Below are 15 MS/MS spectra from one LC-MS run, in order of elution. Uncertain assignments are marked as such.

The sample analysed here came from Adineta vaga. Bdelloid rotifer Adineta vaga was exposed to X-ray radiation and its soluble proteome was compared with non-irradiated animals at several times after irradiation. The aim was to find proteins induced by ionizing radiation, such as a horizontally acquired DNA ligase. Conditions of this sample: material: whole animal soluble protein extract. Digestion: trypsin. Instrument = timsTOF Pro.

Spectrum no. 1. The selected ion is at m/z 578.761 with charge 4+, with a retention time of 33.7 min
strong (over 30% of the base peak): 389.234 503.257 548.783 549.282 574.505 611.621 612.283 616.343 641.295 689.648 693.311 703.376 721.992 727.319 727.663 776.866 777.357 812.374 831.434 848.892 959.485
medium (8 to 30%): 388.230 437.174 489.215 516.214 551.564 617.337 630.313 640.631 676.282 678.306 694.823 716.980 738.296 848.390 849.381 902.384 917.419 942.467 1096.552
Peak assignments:
388.23	y3
831.43	y7
959.49	y8
1096.55	y9
548.78	y9++
630.31	y10++
694.82	y11++
848.39	y14++
611.62	y15+++
640.63	y16+++
689.65	y17+++
727.66	y18+++
942.47	y8-NH3
574.51	prec-NH3++++
848.89	y14++ isotope
What it could be:
* MNFSHGSYEYHQTS[+27.9949]INNVR - toss-up
* MNFSHGSYEYHQT[+27.9949]SINNVR - toss-up

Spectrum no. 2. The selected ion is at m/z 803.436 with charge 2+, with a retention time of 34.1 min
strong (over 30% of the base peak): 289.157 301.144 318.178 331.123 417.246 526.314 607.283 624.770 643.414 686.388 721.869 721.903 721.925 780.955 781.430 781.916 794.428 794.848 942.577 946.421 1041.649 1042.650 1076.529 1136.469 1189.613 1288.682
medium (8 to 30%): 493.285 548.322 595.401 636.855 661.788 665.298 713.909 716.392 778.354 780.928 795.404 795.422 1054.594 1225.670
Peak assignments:
318.18	y3
417.25	y4
643.41	y6
942.58	y8
1041.65	y9
686.39	y12++
721.90	y13++
1076.53	b9
1189.61	b10
1288.68	b11
946.42	b8-NH3
721.87	b13-NH3++
794.43	prec-H2O++
331.12	internal SEN
What it could be:
* YASENVNK[+57.0215]LLVGNK - likely

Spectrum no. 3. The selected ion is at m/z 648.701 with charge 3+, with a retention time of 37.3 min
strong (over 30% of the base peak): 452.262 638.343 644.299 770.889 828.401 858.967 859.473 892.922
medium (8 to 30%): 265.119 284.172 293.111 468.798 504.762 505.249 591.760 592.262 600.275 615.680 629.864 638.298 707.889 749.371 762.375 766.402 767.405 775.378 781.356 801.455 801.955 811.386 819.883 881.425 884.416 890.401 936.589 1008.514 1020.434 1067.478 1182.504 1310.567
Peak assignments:
936.59	y9
468.80	y9++
629.86	y12++
801.46	y15++
858.97	y16++
615.68	y17+++
1008.51	b9
504.76	b9++
707.89	b13++
801.96	y15++ isotope
859.47	y16++ isotope
What it could be:
* VKDSE[+14.0157]LHGQPPVILVGNK - long shot

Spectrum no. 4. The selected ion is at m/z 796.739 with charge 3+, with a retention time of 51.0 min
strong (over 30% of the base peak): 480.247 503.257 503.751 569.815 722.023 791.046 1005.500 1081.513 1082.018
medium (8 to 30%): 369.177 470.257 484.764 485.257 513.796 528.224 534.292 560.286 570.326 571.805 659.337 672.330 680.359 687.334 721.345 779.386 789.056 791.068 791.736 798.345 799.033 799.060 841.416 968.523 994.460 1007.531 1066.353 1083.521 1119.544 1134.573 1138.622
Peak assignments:
480.25	y4
680.36	y6
1005.50	y9
503.26	y9++
1119.54	y10
560.29	y10++
1081.51	y20++
721.35	y20+++
470.26	b5
968.52	b9
484.76	b9++
534.29	b10++
1138.62	b11
569.82	b11++
791.07	prec-NH3+++
1082.02	y20++ isotope
What it could be:
* LIGDAAK[+57.0215]NQVAMNPNNTVFDAK - long shot

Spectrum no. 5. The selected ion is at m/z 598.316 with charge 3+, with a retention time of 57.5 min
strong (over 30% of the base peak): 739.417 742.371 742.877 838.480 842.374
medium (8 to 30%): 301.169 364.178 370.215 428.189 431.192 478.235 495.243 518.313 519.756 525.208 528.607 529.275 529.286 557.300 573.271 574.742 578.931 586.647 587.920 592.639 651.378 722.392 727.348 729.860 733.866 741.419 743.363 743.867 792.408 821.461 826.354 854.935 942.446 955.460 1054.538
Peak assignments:
727.35	y8
364.18	y8++
842.37	y9
955.46	y10
478.24	y10++
1054.54	y11
742.37	y15++
739.42	b7
838.48	b8
733.87	y15-NH3++
722.39	b7-NH3
821.46	b8-NH3
592.64	prec-NH3+++
529.28	internal PAFNV
742.88	y15++ isotope
What it could be:
* LPVPAFNVIN[+0.9840]GGSHAGNK - very likely
Molecular formula: C80H125N23O24
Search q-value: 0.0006

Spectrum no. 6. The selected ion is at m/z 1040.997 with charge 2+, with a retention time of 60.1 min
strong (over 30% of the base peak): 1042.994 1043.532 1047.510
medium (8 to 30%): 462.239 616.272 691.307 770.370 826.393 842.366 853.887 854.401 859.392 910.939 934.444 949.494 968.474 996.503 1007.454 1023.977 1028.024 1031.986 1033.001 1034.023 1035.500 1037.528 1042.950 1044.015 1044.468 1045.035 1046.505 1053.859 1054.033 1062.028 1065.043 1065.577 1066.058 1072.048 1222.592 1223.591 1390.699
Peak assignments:
826.39	y7
996.50	y9
1222.59	y11
1390.70	y13
853.89	y17++
462.24	b4
691.31	b7
859.39	b9
616.27	b6-H2O
842.37	b9-NH3
1031.99	prec-H2O++
1223.59	y11 isotope
What it could be:
* FNISN[+0.9840]GGPAPEAVTNSVYDK - likely
* FN[+0.9840]ISNGGPAPEAVTNSVYDK - long shot

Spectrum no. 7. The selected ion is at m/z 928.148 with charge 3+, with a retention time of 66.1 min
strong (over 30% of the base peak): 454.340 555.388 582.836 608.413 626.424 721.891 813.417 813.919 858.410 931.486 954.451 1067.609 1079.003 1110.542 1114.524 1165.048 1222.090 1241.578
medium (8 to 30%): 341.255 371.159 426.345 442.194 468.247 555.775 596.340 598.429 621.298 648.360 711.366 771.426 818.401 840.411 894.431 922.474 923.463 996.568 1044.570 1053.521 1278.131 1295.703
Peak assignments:
468.25	y4
596.34	y5
711.37	y6
840.41	y7
954.45	y8
1053.52	y9
1110.54	y10
555.78	y10++
1241.58	y11
621.30	y11++
858.41	y15++
1079.00	y20++
1114.52	y21++
1165.05	y22++
341.26	b3
454.34	b4
555.39	b5
626.42	b6
996.57	b10
1067.61	b11
582.84	b12++
1295.70	b13
648.36	b13++
721.89	b14++
771.43	b15++
608.41	b6-H2O
426.35	a4
598.43	a6
922.47	prec-NH3+++
371.16	internal PSAD
442.19	internal PSADA
What it could be:
* K[+14.0157]VVITAPSADAPMFVMGVNEDKYTGK - likely

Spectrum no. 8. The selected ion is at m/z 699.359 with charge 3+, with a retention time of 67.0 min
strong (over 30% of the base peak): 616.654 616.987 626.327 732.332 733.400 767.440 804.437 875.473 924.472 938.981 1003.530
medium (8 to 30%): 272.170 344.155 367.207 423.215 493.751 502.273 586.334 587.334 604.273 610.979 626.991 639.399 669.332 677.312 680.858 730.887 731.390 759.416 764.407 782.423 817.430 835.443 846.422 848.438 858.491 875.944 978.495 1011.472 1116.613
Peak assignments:
272.17	y2
586.33	y4
733.40	y5
367.21	y5++
804.44	y6
875.47	y7
1003.53	y8
502.27	y8++
1116.61	y9
875.94	y15++
924.47	y16++
616.65	y16+++
848.44	b15++
493.75	y8-NH3++
344.16	internal TNQ
604.27	internal PGSFTN
616.99	y16+++ isotope
What it could be:
* FTPGSFTNQIQAAFK[+57.0215]EPR - likely

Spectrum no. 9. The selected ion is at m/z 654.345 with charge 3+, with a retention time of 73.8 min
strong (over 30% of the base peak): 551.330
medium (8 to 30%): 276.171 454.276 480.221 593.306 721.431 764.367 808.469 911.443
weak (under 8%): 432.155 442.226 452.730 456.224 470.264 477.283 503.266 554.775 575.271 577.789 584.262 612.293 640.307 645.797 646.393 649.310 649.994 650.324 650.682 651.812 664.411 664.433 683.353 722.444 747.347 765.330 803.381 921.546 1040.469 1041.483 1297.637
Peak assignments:
454.28	y4
551.33	y5
276.17	y5++
664.41	y6
721.43	y7
808.47	y8
921.55	y9
480.22	b4
593.31	b5
650.32	b6
764.37	b7
911.44	b8
456.22	b8++
1040.47	b9
1297.64	b12
649.31	b12++
747.35	b7-NH3
612.29	b11-NH3++
640.31	b12-H2O++
What it could be:
* DNHLLGNFELSGIPPAPR[+14.0157] - very likely
Molecular formula: C88H137N25O26
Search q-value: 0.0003

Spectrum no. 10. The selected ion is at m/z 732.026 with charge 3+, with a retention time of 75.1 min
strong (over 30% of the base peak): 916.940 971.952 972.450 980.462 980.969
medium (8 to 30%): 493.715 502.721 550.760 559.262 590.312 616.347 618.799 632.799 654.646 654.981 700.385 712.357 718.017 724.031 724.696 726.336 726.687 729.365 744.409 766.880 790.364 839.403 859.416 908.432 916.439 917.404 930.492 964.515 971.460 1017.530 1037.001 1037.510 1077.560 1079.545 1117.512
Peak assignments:
616.35	y5
744.41	y6
930.49	y7
1077.56	y8
917.40	b9
502.72	b10++
1117.51	b11
559.26	b11++
632.80	b12++
839.40	b15++
493.72	b10-H2O++
What it could be:
* FN[-17.0265]GGGHLNHSIFWQVLC[+57.0215]PK - long shot
* FNGGGHLN[-17.0265]HSIFWQVLC[+57.0215]PK - long shot

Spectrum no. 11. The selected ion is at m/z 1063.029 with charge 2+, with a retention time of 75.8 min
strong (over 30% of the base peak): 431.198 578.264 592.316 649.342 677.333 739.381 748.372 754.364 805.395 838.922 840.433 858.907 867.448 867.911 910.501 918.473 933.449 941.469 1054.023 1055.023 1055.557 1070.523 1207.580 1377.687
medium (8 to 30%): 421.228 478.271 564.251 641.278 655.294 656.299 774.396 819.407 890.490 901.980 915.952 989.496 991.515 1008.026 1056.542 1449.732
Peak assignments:
478.27	y4
592.32	y5
739.38	y6
840.43	y7
941.47	y8
1070.52	y9
1207.58	y10
1377.69	y12
774.40	y14++
838.92	y15++
989.50	y18++
578.26	b5
677.33	b6
748.37	b7
805.40	b8
918.47	b9
867.91	b16++
858.91	b16-H2O++
915.95	b17-NH3++
649.34	a6
1054.02	prec-H2O++
431.20	internal LGME
What it could be:
* FLGMEVAGIHETTFNSIMK - near certain
Molecular formula: C95H149N23O28S2
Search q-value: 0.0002

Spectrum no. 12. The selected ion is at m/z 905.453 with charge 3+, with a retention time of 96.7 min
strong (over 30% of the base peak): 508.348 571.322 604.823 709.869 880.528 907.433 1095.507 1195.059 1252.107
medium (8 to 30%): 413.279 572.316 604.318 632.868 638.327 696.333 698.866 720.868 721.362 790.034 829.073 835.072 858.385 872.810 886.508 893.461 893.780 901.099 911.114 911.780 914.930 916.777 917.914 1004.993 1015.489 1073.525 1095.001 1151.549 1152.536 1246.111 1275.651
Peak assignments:
571.32	y5
880.53	y8
604.32	y11++
709.87	y13++
858.39	y15++
914.93	y16++
1095.00	y19++
1151.55	y20++
1195.06	y21++
413.28	b4
886.51	b8
508.35	b5-H2O
604.82	y11++ isotope
1095.51	y19++ isotope
What it could be:
* VLLSIC[+57.0215]SLLC[+57.0215]DPNPDDPLVPDIAR and a sodium ion in place of a proton (+21.982 Da), position not fixed by the fragments - toss-up

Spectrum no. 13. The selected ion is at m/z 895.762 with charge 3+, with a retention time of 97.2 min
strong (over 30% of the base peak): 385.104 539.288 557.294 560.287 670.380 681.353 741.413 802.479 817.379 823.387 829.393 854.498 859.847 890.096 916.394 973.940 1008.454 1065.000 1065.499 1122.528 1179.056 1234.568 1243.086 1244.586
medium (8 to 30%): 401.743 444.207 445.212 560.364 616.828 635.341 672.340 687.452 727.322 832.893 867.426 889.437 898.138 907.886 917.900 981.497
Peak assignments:
687.45	y6
802.48	y7
401.74	y7++
560.29	y10++
616.83	y11++
681.35	y12++
859.85	y15++
916.39	y16++
1008.45	y18++
1065.00	y19++
1179.06	y21++
1243.09	y22++
444.21	b4
557.29	b5
670.38	b6
741.41	b7
854.50	b8
672.34	y12-H2O++
907.89	y16-NH3++
1234.57	y22-NH3++
539.29	b5-H2O
890.10	prec-NH3+++
1065.50	y19++ isotope
What it could be:
* SLQDIIAILGM[+15.9949]DELSDDDKLTVAR with a calcium ion in place of two protons (+37.947 Da); the site is not settled - very likely

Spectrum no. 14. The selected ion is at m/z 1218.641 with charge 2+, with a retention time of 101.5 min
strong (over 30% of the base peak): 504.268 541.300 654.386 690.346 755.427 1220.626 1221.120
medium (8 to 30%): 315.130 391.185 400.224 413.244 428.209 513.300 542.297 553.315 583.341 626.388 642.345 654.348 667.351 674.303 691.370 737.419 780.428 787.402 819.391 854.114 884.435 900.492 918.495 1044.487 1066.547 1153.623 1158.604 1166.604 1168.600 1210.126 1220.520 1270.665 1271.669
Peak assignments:
819.39	y6
1270.67	y10
315.13	b4
428.21	b5
541.30	b6
654.39	b7
755.43	b8
918.50	b9
1166.60	b11
737.42	b8-H2O
900.49	b9-H2O
513.30	a6
626.39	a7
1210.13	prec-NH3++
1271.67	y10 isotope
What it could be:
* AGADILITYFTPQLLDWLKEE - very likely
Molecular formula: C115H174N24O34
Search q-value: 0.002

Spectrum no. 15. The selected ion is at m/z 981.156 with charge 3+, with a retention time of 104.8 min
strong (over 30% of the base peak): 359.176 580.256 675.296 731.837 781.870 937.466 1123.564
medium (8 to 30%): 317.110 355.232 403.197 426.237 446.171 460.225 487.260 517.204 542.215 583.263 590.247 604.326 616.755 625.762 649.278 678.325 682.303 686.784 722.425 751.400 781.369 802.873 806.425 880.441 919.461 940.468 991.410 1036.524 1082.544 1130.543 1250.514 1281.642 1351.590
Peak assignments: no assignments
What it could be: no peptide assigned